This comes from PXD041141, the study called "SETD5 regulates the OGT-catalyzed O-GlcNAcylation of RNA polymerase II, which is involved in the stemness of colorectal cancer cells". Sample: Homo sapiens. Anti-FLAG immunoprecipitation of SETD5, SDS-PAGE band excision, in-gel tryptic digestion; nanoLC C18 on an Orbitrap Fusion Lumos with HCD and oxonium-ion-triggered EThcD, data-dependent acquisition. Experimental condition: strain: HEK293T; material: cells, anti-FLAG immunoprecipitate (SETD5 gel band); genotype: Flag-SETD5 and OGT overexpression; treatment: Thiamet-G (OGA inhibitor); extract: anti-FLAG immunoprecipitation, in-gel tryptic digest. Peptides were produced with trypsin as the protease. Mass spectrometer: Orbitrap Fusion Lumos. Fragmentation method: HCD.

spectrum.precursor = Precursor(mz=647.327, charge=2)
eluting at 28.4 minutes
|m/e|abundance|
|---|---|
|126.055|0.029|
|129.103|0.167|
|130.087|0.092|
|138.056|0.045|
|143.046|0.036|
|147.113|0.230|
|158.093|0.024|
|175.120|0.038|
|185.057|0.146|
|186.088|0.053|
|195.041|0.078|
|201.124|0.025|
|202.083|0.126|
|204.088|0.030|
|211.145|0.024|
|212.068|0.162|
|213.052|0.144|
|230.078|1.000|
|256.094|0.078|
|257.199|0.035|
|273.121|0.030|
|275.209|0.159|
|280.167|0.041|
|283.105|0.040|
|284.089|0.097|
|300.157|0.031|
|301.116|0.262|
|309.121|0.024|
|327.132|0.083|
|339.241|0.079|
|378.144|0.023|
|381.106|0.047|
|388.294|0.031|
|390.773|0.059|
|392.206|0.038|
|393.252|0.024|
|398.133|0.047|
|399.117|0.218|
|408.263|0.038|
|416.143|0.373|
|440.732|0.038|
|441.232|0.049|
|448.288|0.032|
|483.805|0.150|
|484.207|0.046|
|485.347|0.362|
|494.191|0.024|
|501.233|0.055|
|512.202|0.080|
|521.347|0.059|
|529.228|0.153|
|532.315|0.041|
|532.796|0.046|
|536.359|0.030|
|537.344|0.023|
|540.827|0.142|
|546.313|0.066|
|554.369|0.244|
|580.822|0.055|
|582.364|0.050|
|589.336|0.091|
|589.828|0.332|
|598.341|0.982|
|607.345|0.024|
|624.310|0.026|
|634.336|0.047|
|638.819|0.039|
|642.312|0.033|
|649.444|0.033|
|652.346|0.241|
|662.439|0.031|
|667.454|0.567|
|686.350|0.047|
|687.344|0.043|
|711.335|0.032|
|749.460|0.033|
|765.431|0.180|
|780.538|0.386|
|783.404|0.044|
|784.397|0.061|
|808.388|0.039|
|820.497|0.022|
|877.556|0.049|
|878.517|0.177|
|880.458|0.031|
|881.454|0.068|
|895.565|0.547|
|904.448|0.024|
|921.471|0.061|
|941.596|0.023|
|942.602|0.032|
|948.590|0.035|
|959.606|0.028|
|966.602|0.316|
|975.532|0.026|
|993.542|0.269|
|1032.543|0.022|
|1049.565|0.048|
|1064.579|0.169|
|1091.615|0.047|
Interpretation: DNADLLS[+79.9663]PLKK
Certainty: 0.99
Lower-ranked matches: nothing close
Mods: phosphorylation on S7
Monoisotopic mass: 1292.6377 Da
Share of listed intensity explained: 79%
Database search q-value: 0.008
Protein match: Histone-lysine N-methyltransferase SETD5 (SETD5, Q9C0A6)
Organism: Homo sapiens
Residues whose order the peaks leave open: D1-N2
Assigned peaks: {"147.113": "y1", "275.209": "y2", "388.294": "y3", "485.347": "y4", "652.346": "y5", "765.431": "y6", "878.517": "y7", "993.542": "y8", "1064.579": "y9", "532.796": "y9++", "230.078": "b2", "301.116": "b3", "416.143": "b4", "529.228": "b5", "642.312": "b6", "129.103": "y1-H2O", "130.087": "y1-NH3", "257.199": "y2-H2O", "554.369": "y5-H3PO4", "634.336": "y5-H2O", "667.454": "y6-H3PO4", "780.538": "y7-H3PO4", "390.773": "y7-H3PO4++", "895.565": "y8-H3PO4", "975.532": "y8-H2O", "448.288": "y8-H3PO4++", "966.602": "y9-H3PO4", "483.805": "y9-H3PO4++", "540.827": "y10-H3PO4++", "212.068": "b2-H2O", "213.052": "b2-NH3", "283.105": "b3-H2O", "284.089": "b3-NH3", "398.133": "b4-H2O", "399.117": "b4-NH3", "512.202": "b5-NH3", "711.335": "b7-H3PO4", "808.388": "b8-H3PO4", "921.471": "b9-H3PO4", "1049.565": "b10-H3PO4", "202.083": "a2", "273.121": "a3", "501.233": "a5", "598.341": "parent-H3PO4++", "638.819": "parent-NH3++", "158.093": "NA-CO internal", "186.088": "NA internal", "211.145": "PL internal", "300.157": "ADL internal", "339.241": "PLK internal", "378.144": "LS[+79.9663]P internal"}